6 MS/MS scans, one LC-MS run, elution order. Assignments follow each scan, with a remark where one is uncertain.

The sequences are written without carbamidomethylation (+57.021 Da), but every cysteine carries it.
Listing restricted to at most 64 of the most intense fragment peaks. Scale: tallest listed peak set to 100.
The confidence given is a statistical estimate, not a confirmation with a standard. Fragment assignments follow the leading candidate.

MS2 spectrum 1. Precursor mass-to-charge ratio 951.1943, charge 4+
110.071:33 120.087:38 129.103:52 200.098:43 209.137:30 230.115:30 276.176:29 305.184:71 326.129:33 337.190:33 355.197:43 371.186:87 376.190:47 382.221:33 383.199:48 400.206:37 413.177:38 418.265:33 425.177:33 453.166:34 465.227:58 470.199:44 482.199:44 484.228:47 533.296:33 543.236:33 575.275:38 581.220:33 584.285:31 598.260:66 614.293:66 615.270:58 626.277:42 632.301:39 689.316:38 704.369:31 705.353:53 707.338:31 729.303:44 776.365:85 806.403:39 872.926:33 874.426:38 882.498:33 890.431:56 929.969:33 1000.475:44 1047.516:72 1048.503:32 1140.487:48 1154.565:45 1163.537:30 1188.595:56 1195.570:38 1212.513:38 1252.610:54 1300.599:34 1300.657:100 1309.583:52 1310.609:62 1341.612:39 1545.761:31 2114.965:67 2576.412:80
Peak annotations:
  110.071 Imm-H
  129.103 y1-H2O
  305.184 y3
  376.190 FLD internal
  383.199 b4-NH3
  418.265 y4
  470.199 PSGNGG internal
  533.296 y5
  614.293 b6-H2O
  615.270 b6-NH3
  632.301 b6
  704.369 y7
  705.353 y21 3+
  1047.516 y11
  1048.503 y21-H2O 2+
  1212.513 b14-NH3
  1300.599 b15
Best candidate: QASITMGPSGNGGAAGAFLDAALAQHVFNSANAGNDLSAK (prob. 60%) / anything else (prob. 40%)

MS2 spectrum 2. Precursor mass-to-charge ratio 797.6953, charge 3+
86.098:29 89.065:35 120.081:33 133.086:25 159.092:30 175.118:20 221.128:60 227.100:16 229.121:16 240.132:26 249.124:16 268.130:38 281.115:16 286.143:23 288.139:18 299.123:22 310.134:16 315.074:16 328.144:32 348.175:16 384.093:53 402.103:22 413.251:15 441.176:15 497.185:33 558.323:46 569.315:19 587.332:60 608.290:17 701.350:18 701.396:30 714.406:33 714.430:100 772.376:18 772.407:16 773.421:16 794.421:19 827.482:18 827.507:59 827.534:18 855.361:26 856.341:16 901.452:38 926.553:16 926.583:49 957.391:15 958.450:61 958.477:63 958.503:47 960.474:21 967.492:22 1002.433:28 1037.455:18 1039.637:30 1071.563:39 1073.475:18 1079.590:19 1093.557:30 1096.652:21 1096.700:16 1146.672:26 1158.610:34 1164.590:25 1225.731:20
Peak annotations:
  86.098 Imm-L/I
  120.081 Imm-F
  159.092 Imm-W
  221.128 a2
  249.124 b2
  587.332 y5
  701.396 y6
  772.407 y7
  855.361 b7
  901.452 y8
  958.477 y9
  1002.433 b8
  1071.563 y10
  1073.475 b9
  1158.610 y11
Best candidate: TFWTDGFFACSIGEANPETIK (prob. 99%)

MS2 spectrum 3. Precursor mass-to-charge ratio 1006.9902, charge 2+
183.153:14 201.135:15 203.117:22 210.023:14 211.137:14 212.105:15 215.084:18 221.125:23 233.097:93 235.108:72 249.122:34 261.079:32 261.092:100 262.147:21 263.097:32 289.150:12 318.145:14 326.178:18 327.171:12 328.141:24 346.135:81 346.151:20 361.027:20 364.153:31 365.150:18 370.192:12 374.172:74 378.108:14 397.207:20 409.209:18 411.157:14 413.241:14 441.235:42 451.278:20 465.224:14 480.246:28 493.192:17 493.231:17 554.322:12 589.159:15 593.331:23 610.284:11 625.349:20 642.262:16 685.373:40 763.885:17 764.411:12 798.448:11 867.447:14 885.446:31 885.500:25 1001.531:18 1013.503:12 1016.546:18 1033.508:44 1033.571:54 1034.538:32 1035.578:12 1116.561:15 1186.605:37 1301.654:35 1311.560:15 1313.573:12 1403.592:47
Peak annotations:
  451.278 y3
  685.373 y5
  798.448 y6
  885.500 y7
  1013.503 b9
  1186.605 y10
Best candidate: CVLLPDESVDSLSFLYR (prob. 90%)

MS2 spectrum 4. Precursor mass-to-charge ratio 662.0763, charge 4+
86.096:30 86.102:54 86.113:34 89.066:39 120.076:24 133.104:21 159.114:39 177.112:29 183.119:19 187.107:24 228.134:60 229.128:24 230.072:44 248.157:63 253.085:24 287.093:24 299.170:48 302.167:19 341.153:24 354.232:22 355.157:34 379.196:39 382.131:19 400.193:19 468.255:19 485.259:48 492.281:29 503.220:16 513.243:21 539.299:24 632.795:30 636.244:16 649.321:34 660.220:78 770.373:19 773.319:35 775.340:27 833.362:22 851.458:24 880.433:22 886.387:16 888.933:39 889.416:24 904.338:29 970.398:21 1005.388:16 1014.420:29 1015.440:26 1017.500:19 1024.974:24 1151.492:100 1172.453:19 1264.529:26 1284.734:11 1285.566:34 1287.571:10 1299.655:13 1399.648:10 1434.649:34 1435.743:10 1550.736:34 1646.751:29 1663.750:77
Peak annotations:
  86.096 Imm-L/I
  159.114 a2
  187.107 b2
  248.157 y2
  299.170 LNA internal
  379.196 y3
  382.131 HDE internal
  485.259 b5
  492.281 y4
  632.795 y10 2+
  770.373 y6
  851.458 b9-H2O
  888.933 y15 2+
  1014.420 y8
  1151.492 y9
  1646.751 y14-NH3
  1663.750 y14
Best candidate: SVLNAIDGVINDGIIHDEYDIMTK (prob. 90%)

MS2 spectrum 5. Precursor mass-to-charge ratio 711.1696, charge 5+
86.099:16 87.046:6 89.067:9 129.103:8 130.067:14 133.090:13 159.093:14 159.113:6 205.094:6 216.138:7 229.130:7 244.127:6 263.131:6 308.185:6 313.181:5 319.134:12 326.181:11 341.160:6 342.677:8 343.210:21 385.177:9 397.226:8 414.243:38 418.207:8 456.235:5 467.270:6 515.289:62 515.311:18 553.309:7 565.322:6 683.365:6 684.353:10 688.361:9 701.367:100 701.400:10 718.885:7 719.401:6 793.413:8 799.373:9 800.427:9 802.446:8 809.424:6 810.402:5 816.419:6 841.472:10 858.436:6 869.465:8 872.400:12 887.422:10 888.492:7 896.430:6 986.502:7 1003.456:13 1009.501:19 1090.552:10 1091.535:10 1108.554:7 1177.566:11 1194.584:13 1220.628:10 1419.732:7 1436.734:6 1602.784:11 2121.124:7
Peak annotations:
  159.093 Imm-W
  229.130 y2-NH3
  326.181 y3-NH3
  342.677 y6-NH3 2+
  343.210 y3
  414.243 y4
  515.289 y5
  684.353 PSKEEL internal
  701.367 y6
  718.885 b14 2+
  1090.552 b11-H2O
  1108.554 b11
  1177.566 b12-H2O
  1419.732 b14-NH3
Best candidate: ESVSVAHVEAVSKLPSKEELMGMLLSVWTAPAR (prob. 90%)

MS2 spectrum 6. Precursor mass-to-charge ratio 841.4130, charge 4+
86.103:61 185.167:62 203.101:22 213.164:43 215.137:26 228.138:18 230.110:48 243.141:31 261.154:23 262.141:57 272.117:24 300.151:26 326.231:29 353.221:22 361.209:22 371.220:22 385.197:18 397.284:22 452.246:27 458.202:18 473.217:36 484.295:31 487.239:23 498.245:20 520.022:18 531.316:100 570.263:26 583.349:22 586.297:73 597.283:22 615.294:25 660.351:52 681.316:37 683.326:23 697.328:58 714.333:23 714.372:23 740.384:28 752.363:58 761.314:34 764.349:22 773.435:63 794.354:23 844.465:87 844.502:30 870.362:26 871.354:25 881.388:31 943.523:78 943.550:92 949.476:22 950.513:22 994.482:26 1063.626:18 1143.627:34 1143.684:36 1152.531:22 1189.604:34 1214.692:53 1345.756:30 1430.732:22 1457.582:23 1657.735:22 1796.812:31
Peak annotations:
  262.141 y2
  361.209 y3
  397.284 IVAL internal
  473.217 b4
  531.316 y5
  586.297 b5
  660.351 y6
  697.328 b6-NH3
  714.372 b6
  773.435 y7
  844.465 y8
  943.550 y9
  1143.627 y22-H2O 2+
  1143.684 y11
  1214.692 y12
  1345.756 y13
  1657.735 b15-H2O
Best candidate: LMNNLQGQCTSNINSITQMASIVALEGLVDK (prob. 90%)

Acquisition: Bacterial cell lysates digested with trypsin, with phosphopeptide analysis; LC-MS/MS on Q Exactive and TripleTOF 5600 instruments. Sample conditions: organism: Helicobacter pylori. Digestion enzyme: trypsin.